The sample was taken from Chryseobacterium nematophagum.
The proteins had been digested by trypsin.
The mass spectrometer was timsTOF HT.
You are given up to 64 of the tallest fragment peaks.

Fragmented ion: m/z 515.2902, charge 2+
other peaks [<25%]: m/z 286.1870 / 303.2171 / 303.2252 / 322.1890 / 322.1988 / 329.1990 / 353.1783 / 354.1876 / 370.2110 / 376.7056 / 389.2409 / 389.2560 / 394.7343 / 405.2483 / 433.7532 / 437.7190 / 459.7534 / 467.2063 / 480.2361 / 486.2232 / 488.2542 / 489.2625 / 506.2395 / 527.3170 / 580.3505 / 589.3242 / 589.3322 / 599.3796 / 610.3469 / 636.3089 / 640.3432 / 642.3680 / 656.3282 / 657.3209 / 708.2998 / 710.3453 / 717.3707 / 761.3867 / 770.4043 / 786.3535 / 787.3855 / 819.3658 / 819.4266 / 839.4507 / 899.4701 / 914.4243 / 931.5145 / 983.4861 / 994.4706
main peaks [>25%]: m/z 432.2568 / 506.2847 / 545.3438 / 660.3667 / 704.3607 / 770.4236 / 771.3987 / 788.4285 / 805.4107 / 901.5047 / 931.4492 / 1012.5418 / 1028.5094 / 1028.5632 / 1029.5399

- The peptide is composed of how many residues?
  Number of residues: 8.

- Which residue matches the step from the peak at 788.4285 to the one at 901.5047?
  For a gap of 113.0762, the match is leucine or isoleucine (L/I), with residue mass 113.0841.

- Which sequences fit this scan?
  1. QLQDLQ[Deamidated]KR [high, 99%]

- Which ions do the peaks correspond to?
  286.1870 = y2-NH3, 303.2171 = y2, 353.1783 = b3-NH3, 370.2110 = b3, 432.2568 = y3, 486.2232 = QDLQ[Deamidated] internal, 506.2847 = parent-H2O++, 545.3438 = y4, 642.3680 = y5-H2O, 660.3667 = y5, 710.3453 = b6-NH3, 770.4236 = y6-H2O, 771.3987 = y6-NH3, 788.4285 = y6, 901.5047 = y7

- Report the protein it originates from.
  Uncharacterized protein (D1632_16755, A0A3M7L7H2), residues 90 to 97 (not unique: other genes encoding it, 1).

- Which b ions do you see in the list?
  b3.

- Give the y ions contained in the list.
  y2, y3, y4, y5, y6 and y7.

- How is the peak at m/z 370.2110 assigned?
  The identity of the m/z 370.2110 peak is b3: the first 3 residues (QLQ), charge 1+.